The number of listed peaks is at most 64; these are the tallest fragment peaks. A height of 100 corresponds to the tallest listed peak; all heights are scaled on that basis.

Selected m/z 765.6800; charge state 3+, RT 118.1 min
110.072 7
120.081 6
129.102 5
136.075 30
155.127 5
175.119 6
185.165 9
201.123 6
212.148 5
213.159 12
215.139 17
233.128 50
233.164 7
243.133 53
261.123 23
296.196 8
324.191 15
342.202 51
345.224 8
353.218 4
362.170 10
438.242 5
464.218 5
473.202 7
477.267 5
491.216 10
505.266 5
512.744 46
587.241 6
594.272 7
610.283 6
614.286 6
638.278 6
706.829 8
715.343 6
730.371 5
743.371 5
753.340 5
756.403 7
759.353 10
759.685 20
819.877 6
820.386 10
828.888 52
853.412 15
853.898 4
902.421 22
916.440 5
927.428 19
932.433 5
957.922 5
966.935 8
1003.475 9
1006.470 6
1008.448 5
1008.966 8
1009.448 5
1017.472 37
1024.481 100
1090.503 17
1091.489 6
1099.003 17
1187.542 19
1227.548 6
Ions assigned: 175.119 = y_1, 345.224 = y_3, 730.371 = y_7, 916.440 = y_9, 1003.475 = y_10, 1090.503 = y_11, 1227.548 = y_12, 614.286 = y_12++, 706.829 = y_14++, 828.888 = y_16++, 902.421 = y_17++, 966.935 = y_18++, 1017.472 = y_19++, 1099.003 = y_20++, 261.123 = b_2, 362.170 = b_3, 491.216 = b_4, 638.278 = b_5, 819.877 = y_16-H2O++, 820.386 = y_16-NH3++, 957.922 = y_18-H2O++, 1008.448 = y_19-H2O++, 1008.966 = y_19-NH3++, 473.202 = b_4-H2O, 233.128 = a_2, 610.283 = a_5, 759.353 = parent-H2O+++, 759.685 = parent-NH3+++, 110.072 = H immonium, 120.081 = F immonium, 136.075 = Y immonium
Match: PYTEFPFGQHSSGEAAQDAVR selected as M+1
Match confidence: 90%
PTMs: none | Formula: C101H144N28O34 | Theoretical neutral mass: 2293.0400 Da | Cleavages seen: 13 of 20 | Protein's organism: Homo sapiens | Precursor neutral mass: 2294.018 Da (M+1 peak)

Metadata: The sample was taken from Homo sapiens. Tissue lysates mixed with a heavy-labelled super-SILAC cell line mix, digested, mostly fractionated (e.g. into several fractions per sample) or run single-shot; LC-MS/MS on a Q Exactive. Cleavage enzyme: trypsin. Fragmentation method: HCD.